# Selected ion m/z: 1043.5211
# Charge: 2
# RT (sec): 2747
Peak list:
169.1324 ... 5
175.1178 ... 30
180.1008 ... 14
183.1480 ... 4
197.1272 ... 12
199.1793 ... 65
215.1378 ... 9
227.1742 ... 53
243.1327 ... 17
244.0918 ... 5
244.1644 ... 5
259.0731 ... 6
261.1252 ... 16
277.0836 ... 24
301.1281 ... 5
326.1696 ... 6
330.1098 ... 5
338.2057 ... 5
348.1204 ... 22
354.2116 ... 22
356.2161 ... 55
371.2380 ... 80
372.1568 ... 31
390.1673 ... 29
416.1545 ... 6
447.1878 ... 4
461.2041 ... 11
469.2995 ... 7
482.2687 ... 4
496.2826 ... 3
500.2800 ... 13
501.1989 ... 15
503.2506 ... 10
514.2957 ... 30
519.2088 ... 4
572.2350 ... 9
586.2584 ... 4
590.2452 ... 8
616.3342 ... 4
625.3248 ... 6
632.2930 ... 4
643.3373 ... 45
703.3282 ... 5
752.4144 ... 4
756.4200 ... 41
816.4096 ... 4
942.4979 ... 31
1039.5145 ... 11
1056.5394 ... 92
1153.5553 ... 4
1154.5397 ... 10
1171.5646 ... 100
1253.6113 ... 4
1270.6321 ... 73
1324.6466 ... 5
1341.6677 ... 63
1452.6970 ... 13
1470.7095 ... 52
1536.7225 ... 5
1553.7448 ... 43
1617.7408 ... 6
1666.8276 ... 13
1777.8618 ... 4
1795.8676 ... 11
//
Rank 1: IIELM[+15.9949]EAVDNWIE[+14.0157]EPVR
Reliability: possible
Not ruled out: IIELM[+15.9949]EAVDNWIEE[+14.0157]PVR (unlikely)
Positional isomers that this scan does not fully resolve.
Protein: Elongation factor Tu (tuf, A5FIJ9)
Protein positions: 189-205
Peaks accounted for under the best match:
ion	m/z
internal PV-CO	169.1324
y_1	175.1178
internal PV	197.1272
a_2	199.1793
internal IE-CO	215.1378
b_2	227.1742
internal IE	243.1327
internal M[+15.9949]E-H2O	259.0731
internal LM[+15.9949]	261.1252
internal M[+15.9949]E	277.0836
internal NW	301.1281
internal EPV	326.1696
internal M[+15.9949]EA-H2O	330.1098
b_3-H2O	338.2057
internal M[+15.9949]EA	348.1204
y_3-NH3	354.2116
b_3	356.2161
y_3	371.2380
internal ELM[+15.9949]-H2O	372.1568
internal ELM[+15.9949]	390.1673
internal DNW	416.1545
internal M[+15.9949]EAV	447.1878
internal LM[+15.9949]EA	461.2041
b_4	469.2995
y_4-H2O	482.2687
y_4	500.2800
internal IELM[+15.9949]	503.2506
internal ELM[+15.9949]E	519.2088
b_5	616.3342
y_5-H2O	625.3248
y_5	643.3373
b_7-CH4SO	752.4144
y_6	756.4200
b_7	816.4096
y_7	942.4979
y_8-NH3	1039.5145
y_8	1056.5394
y_9-H2O	1153.5553
y_9-NH3	1154.5397
y_9	1171.5646
y_10-NH3	1253.6113
y_10	1270.6321
y_11-NH3	1324.6466
y_11	1341.6677
y_12-H2O	1452.6970
y_12	1470.7095
y_13-CH4SO	1553.7448
y_13	1617.7408
y_14-CH4SO	1666.8276
y_15-CH4SO	1795.8676

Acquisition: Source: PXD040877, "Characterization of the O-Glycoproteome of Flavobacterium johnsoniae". Species of origin: Flavobacterium johnsoniae UW101. Sample conditions: strain: UW101; material: soluble fraction; extract: SDS-PAGE gel bands, trypsin digest. Digestion enzyme: trypsin. MS instrument: Orbitrap Fusion Lumos.